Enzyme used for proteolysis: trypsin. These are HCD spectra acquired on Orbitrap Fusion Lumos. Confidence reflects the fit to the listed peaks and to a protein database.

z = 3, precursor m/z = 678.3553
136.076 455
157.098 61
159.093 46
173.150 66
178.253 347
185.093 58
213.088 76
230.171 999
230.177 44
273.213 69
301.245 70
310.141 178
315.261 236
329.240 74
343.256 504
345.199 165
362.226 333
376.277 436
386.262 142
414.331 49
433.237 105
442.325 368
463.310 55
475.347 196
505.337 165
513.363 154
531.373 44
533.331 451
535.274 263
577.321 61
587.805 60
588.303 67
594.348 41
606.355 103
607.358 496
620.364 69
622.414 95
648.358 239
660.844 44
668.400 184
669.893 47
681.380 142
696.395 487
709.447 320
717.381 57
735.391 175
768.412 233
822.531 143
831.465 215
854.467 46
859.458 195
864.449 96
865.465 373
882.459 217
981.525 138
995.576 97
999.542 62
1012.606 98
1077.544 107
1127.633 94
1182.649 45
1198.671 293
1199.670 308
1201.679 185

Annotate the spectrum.
376.28 = y1, 594.35 = y2, 681.38 = y3, 768.41 = y4, 865.47 = y5, 433.24 = y5^2+, 1077.54 = y7, 587.81 = y8^2+, 329.24 = b1, 386.26 = b2, 533.33 = b3, 696.40 = b4, 859.46 = b5, 577.32 = y2-NH3, 301.25 = a1, 505.34 = a3, 668.40 = a4, 831.47 = a5, 310.14 = internal PPD, 136.08 = imm Y, 159.09 = imm W, 230.17 = intact tag, 588.30 = y8^2+ iso1

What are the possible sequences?
[TMT6plex]-VGFYYPPDPSSW[Dioxidation]K[TMT6plex] (90%)

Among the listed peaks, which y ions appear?
y1, y2, y3, y4, y5, y7 and y8.